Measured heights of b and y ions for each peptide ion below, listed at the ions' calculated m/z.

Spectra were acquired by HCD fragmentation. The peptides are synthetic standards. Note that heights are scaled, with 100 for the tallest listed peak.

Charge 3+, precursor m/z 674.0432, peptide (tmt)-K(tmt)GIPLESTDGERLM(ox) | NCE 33
	166.05|9 "y1"
	279.14|3 "y2"
	294.22|4 "b1^2"
	322.73|20 "b2^2"
	379.27|100 "b3^2"
	427.80|4 "b4^2"
	435.24|2 "y3"
	484.34|19 "b5^2"
	548.86|22 "b6^2"
	587.43|2 "b1"
	592.38|6 "b7^2"
	621.30|14 "y5"
	632.30|4 "y11^2"
	644.45|5 "b2"
	700.41|20 "b9^2"
	728.92|2 "b10^2"
	736.33|3 "y6"
	757.53|11 "b3"
	793.45|3 "b11^2"
	837.38|2 "y7"
	924.41|4 "y8"
	1053.45|3 "y9"
	1166.54|1 "y10"
	1263.59|7 "y11"

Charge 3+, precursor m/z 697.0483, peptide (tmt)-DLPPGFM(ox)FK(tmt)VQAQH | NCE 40
	156.08|100 "y1"
	284.14|2 "y2"
	345.20|61 "b1"
	355.17|5 "y3"
	458.28|61 "b2"
	483.23|2 "y4"
	543.82|1 "y7^2"
	555.33|12 "b3"
	582.30|2 "y5"
	652.39|2 "b4"
	709.41|21 "b5"
	754.42|4 "b9^2"
	803.96|2 "b10^2"
	856.48|8 "b6"
	867.99|2 "b11^2"
	1086.63|3 "y7"

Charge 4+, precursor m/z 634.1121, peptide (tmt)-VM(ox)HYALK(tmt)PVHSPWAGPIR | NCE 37
	175.12|39 "y1"
	307.17|14 "b3^2"
	329.24|13 "b1"
	388.70|13 "b4^2"
	398.73|23 "y7^2"
	424.22|21 "b5^2"
	439.93|28 "b7^3"
	442.28|27 "y4"
	472.28|4 "b8^3"
	476.27|9 "b2"
	480.76|3 "b6^2"
	505.30|8 "b9^3"
	510.77|7 "y9^2"
	513.31|57 "y5"
	550.99|3 "b10^3"
	580.00|8 "b11^3"
	608.83|3 "y11^2"
	612.35|20 "b12^3"
	613.33|26 "b3"
	659.39|39 "b7^2"
	699.39|49 "y6"
	707.92|7 "b8^2"
	757.45|26 "b9^2"
	787.46|9 "y12^2"
	796.45|100 "y7"
	825.98|10 "b10^2"
	847.43|6 "b5"
	879.52|16 "y14^2"
	883.48|33 "y8"
	960.52|6 "b6"
	1020.54|12 "y9"
	1216.66|18 "y11"

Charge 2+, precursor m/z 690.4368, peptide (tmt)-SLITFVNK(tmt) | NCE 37
	317.20|68 "b1"
	376.28|35 "y1"
	430.29|100 "b2"
	490.32|65 "y2"
	543.37|72 "b3"
	589.39|42 "y3"
	644.42|55 "b4"
	736.46|41 "y4"
	791.49|45 "b5"
	837.50|76 "y5"
	890.55|36 "b6"
	950.59|33 "y6"
	1004.60|14 "b7"
	1063.67|18 "y7"

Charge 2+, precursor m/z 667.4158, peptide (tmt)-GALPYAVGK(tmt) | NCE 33
	287.19|8 "b1"
	358.23|48 "b2"
	376.28|10 "y1"
	432.26|3 "y6^2"
	433.30|33 "y2"
	471.31|99 "b3"
	488.81|2 "y7^2"
	532.37|19 "y3"
	568.37|3 "b4"
	603.40|17 "y4"
	731.43|10 "b5"
	766.47|9 "y5"
	802.47|17 "b6"
	863.52|100 "y6"
	901.53|16 "b7"
	958.56|4 "b8"
	976.60|13 "y7"
	1047.64|3 "y8"

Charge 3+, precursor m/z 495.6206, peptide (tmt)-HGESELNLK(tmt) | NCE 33
	184.12|2 "b1^2"
	212.63|4 "b2^2"
	245.18|2 "y2^2"
	277.15|17 "b3^2"
	320.67|27 "b4^2"
	367.23|14 "b1"
	376.28|100 "y1"
	385.19|52 "b5^2"
	424.25|7 "b2"
	441.73|16 "b6^2"
	489.36|53 "y2"
	498.75|7 "b7^2"
	553.29|29 "b3"
	555.29|5 "b8^2"
	603.40|59 "y3"
	640.33|15 "b4"
	716.49|9 "y4"
	769.37|66 "b5"
	882.45|11 "b6"
	996.49|7 "b7"

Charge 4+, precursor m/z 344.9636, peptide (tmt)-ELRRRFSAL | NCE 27
	132.10|13 "y1"
	203.14|1 "y2"
	302.52|51 "y7^3"
	314.20|4 "b5^3"
	314.70|1 "b3^2"
	340.21|100 "y8^3"
	359.21|55 "b1"
	363.23|1 "b6^3"
	375.22|1 "y6^2"
	392.24|13 "b7^3"
	415.92|19 "b8^3"
	453.28|6 "y7^2"

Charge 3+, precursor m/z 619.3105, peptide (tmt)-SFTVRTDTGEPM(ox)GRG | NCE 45
	232.14|10 "y2"
	289.16|37 "y3"
	317.20|40 "b1"
	410.75|24 "b5^2"
	436.20|4 "y4"
	461.27|7 "b6^2"
	464.27|59 "b2"
	518.78|79 "b7^2"
	533.25|7 "y5"
	565.32|100 "b3"
	569.31|16 "b8^2"
	597.82|38 "b9^2"
	662.34|65 "b10^2"
	664.39|41 "b4"
	710.87|16 "b11^2"
	1036.56|3 "b7"

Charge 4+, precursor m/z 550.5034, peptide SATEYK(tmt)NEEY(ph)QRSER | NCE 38
	159.08|39 "b2"
	175.12|37 "y1"
	260.12|12 "b3"
	304.16|5 "y2"
	338.18|7 "y5^2"
	391.19|9 "y3"
	459.70|17 "y6^2"
	524.22|35 "y7^2"
	549.93|48 "y10^3"
	588.74|12 "y8^2"
	604.28|100 "y11^3"
	645.76|46 "y9^2"
	647.30|29 "y12^3"
	675.63|22 "b14^3"
	680.98|100 "y13^3"
	704.66|6 "y14^3"

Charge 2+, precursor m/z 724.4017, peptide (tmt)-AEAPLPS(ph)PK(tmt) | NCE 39
	301.21|32 "b1"
	376.28|21 "y1"
	430.25|100 "b2"
	473.33|88 "y2"
	501.29|83 "b3"
	598.34|31 "b4"
	711.42|49 "b5"
	737.38|1 "y4"

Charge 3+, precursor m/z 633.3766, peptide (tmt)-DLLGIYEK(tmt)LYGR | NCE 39
	175.12|48 "y1"
	232.14|17 "y2"
	345.20|72 "b1"
	395.20|16 "y3"
	433.28|55 "y5^2"
	458.28|52 "b2"
	497.80|9 "y6^2"
	508.29|15 "y4"
	571.37|37 "b3"
	579.33|20 "y7^2"
	628.39|100 "b4"
	635.87|11 "y8^2"
	664.38|44 "y9^2"
	695.92|80 "b8^2"
	720.92|35 "y10^2"
	741.47|59 "b5"
	752.46|47 "b9^2"
	777.47|72 "y11^2"
	833.99|18 "b10^2"
	862.51|39 "b11^2"
	865.55|5 "y5"
	904.53|8 "b6"
	994.59|6 "y6"
	1033.58|11 "b7"
	1157.65|11 "y7"
	1327.76|8 "y9"